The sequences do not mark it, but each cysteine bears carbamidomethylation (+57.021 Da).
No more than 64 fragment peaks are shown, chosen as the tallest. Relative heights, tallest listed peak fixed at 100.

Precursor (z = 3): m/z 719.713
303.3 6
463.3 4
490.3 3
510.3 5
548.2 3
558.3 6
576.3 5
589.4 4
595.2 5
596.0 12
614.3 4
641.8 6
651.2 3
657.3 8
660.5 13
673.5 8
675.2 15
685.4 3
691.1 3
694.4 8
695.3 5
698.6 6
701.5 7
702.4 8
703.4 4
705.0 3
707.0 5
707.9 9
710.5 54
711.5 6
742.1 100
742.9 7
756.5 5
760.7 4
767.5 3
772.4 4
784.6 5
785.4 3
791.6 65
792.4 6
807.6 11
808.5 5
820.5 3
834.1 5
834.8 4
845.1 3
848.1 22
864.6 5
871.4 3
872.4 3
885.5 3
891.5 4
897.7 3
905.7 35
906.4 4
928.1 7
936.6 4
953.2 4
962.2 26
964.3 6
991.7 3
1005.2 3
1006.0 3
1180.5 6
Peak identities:
- y2, 303.3
- y10^2, 596.0
- y11^2, 660.5
- y12^2, 742.1
- y13^2, 791.6
- y14^2, 848.1
- y15^2, 905.7
- y16^2, 962.2
- b4, 463.3
- b5, 576.3
- b16^2, 928.1
- b5-H2O, 558.3
- b6 or b12^2, 675.2
Possible sequences:
- FSLDLVYEPTAIFKDDKR (confidence 0.99)
Matched intensity: 52%; Bond coverage: 8 of 17; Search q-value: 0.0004; Neutral mass: 2156.117 Da; Order not shown by the fragments: F1-S2, P9-D16, K17-R18

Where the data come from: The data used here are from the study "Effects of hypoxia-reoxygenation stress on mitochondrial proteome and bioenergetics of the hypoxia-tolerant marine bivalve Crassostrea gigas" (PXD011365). Taxonomy: Magallana gigas. Recorded for this sample: material: gill mitochondria; extract: phosphoprotein-enriched mitochondrial proteins. Digested with trypsin. Fragment tolerance: 0.5 m/z.